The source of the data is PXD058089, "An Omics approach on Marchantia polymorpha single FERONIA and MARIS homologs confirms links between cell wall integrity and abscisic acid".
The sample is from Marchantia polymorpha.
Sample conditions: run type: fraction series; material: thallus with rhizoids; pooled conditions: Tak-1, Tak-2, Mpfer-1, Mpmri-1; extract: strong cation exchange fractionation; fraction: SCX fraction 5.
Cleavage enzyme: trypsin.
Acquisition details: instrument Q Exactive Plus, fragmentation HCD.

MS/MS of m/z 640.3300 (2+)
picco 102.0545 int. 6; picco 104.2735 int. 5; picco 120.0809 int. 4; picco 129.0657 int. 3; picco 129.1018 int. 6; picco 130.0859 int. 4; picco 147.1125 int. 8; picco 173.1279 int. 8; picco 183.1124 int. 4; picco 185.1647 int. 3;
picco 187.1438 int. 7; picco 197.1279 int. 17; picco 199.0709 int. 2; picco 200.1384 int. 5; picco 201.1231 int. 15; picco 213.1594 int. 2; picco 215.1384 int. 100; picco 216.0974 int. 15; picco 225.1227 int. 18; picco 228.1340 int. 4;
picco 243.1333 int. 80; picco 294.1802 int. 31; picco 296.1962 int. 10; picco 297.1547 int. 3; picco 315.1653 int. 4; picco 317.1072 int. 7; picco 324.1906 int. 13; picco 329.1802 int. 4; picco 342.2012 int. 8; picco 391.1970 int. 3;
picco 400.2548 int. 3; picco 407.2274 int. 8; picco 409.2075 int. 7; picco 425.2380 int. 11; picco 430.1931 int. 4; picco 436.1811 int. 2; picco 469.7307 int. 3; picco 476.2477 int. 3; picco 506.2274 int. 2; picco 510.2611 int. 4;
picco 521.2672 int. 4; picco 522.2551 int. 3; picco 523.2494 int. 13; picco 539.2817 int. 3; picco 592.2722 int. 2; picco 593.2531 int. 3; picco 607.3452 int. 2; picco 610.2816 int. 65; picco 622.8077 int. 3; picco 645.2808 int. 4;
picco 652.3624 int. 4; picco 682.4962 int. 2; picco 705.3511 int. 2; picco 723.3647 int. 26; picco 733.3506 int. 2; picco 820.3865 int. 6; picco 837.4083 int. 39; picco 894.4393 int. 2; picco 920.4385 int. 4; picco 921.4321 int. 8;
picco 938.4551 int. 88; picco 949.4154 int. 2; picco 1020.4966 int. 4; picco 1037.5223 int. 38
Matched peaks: 102.0545: a1+, 120.0809: immonium F, 129.1018: y1-H2O+, 130.0859: y1-NH3+, 147.1125: y1+, 173.1279: internal VT-CO, 183.1124: internal VT-H2O, 185.1647: internal LV-CO, 200.1384: internal NI-CO, 201.1231: internal VT, 213.1594: internal LV, 215.1384: a2+, 216.0974: internal TN, 225.1227: b2-H2O+, 228.1340: internal NI, 243.1333: b2+, 294.1802: y2+, 297.1547: internal VTN-H2O, 315.1653: internal VTN, 317.1072: internal SND, 324.1906: b3-H2O+, 329.1802: internal TNI, 342.2012: b3+, 391.1970: y3-H2O+, 409.2075: y3+, 425.2380: b4-H2O+, 430.1931: internal ISND, 469.7307: y8++, 506.2274: y4-NH3+, 510.2611: y9-H2O++, 523.2494: y4+, 539.2817: b5-H2O+, 592.2722: y5-H2O+, 593.2531: y5-NH3+, 610.2816: y5+, 652.3624: b6-H2O+, 705.3511: y6-H2O+, 723.3647: y6+, 820.3865: y7-NH3+, 837.4083: y7+, 920.4385: y8-H2O+, 921.4321: y8-NH3+, 938.4551: y8+, 1020.4966: y9-NH3+, 1037.5223: y9+
Peptide call: ELVTNISNDFK
Confidence: 99%
Modifications: none; Calculated mass: 1278.6456 Da; Precursor mass error: -0.1 ppm; Intensity explained: 89%; Taxon: Marchantia polymorpha; Observed mass: 1278.645 Da; Residues whose order the peaks leave open: E1-L2